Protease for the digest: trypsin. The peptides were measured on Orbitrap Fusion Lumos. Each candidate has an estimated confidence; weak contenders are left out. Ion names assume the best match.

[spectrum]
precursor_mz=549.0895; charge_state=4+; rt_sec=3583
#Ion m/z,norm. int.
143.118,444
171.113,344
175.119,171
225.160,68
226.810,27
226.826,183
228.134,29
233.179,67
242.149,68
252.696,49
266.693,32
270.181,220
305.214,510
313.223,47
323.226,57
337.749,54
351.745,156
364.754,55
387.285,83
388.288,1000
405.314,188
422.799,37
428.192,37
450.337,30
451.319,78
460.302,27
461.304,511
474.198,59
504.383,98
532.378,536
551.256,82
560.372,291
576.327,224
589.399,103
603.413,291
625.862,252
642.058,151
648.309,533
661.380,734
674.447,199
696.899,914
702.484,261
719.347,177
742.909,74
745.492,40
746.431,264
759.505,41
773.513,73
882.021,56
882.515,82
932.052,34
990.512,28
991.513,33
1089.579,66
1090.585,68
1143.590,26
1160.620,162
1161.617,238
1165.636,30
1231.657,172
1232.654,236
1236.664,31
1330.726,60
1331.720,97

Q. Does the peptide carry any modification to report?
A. Yes, record a TMTpro tag on K4 and a TMTpro tag on K9.

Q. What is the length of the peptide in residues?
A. The peptide is 16 residues long.

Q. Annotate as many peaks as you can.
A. 175.119 is y_1, 551.256 is y_5, 648.309 is y_6, 719.347 is y_7, 576.327 is y_8^2, 625.862 is y_9^2, 661.380 is y_10^2, 696.899 is y_11^2, 746.431 is y_12^2, 642.058 is y_13^3, 171.113 is b_2, 270.181 is b_3, 702.484 is b_4, 351.745 is b_4^2, 773.513 is b_10^2, 143.118 is a_2, 242.149 is internal VAA, 474.198 is internal PGFGD, 504.383 is internal VK(tmtpro)-28, 532.378 is internal VK(tmtpro), 603.413 is internal K(tmtpro)VA, 674.447 is internal K(tmtpro)VAA, 305.214 is cleaved tag

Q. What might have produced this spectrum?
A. GIVK(tmtpro)VAAVK(tmtpro)APGFGDR [99%]

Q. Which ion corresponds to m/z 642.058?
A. The peak at m/z 642.058 is assigned to y_13^3, which represents the last 13 residues (KVAAVKAPGFGDR), charge 3+.

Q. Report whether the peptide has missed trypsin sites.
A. n = 2; after K4 and K9.

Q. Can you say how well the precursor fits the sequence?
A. The expected m/z is 549.0895, making the error -0.1 ppm.

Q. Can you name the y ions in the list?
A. y1, y5, y6, y7, y8, y9, y10, y11, y12 and y13.